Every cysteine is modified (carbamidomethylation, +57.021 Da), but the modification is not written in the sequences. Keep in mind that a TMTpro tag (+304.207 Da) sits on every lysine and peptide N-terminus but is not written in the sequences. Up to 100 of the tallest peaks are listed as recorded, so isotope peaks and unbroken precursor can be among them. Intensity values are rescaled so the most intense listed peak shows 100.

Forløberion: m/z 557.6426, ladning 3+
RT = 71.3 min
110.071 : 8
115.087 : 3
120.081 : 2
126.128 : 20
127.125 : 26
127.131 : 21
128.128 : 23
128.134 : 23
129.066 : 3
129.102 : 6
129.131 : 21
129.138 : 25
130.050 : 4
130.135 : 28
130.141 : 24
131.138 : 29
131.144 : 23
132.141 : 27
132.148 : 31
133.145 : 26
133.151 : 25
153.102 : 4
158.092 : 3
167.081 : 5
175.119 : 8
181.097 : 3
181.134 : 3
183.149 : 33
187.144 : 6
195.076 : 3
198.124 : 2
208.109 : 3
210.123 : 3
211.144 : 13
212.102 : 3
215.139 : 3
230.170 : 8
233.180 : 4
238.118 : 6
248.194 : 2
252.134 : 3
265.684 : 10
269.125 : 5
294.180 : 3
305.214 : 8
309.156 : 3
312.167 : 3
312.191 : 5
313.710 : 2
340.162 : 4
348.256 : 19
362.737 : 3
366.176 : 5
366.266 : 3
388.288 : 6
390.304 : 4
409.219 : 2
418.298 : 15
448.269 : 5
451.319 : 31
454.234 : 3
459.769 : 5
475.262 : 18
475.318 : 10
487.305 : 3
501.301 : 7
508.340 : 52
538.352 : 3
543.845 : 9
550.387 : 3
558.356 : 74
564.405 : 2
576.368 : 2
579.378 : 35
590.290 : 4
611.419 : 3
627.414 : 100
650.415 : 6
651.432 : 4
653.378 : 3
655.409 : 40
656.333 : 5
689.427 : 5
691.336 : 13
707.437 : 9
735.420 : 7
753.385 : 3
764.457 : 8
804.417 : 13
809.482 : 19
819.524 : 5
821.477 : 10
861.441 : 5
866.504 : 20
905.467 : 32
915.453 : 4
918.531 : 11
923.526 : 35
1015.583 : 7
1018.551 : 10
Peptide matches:
- LGT[Phospho]PPGGGAAGK (confidence 0.99)
PTMs: phosphorylation on T3
Molecular formula: C58[13C]14H122N15[15N]4O23P
Explained intensity: 58%
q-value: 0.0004
Source protein: Potassium/sodium hyperpolarization-activated cyclic nucleotide-gated channel 1 (Hcn1, Q9JKB0)
Matched peaks: 126.128 -> reporter ion, 127.125 -> reporter ion, 127.131 -> reporter ion, 128.128 -> reporter ion, 128.134 -> reporter ion, 129.131 -> reporter ion, 129.138 -> reporter ion, 130.135 -> reporter ion, 130.141 -> reporter ion, 131.138 -> reporter ion, 131.144 -> reporter ion, 132.141 -> reporter ion, 132.148 -> reporter ion, 133.145 -> reporter ion, 133.151 -> reporter ion, 212.102 -> internal PGG, 252.134 -> internal PPG, 269.125 -> internal PGGG, 305.214 -> intact tag, 309.156 -> internal PPGG, 340.162 -> internal PGGGA, 366.176 -> internal PPGGG, 390.304 -> a1, 418.298 -> b1, 451.319 -> y1, 459.769 -> y8++, 475.318 -> b2, 508.340 -> y2, 579.378 -> y3, 590.290 -> y10-NH3++, 650.415 -> y4, 655.409 -> b4-H3PO4, 656.333 -> b3, 707.437 -> y5, 753.385 -> b4, 764.457 -> y6, 809.482 -> b6-H3PO4, 821.477 -> y7, 866.504 -> b7-H3PO4, 918.531 -> y8, 923.526 -> b8-H3PO4, 1015.583 -> y9

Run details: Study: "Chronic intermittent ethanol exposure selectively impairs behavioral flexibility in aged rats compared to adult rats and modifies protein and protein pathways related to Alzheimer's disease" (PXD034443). Species of origin: Rattus norvegicus. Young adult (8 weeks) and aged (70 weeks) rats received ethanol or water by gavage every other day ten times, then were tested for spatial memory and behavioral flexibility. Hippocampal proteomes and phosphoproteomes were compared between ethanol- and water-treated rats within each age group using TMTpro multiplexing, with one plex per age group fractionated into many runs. The sample: material: hippocampus; time: aged (70 weeks old at start); extract: phosphopeptide enrichment; tmt mix: ethanol gavage and water gavage rats; fraction: 4. The digestion used trypsin. Tandem mass spectra were obtained on Q Exactive HF.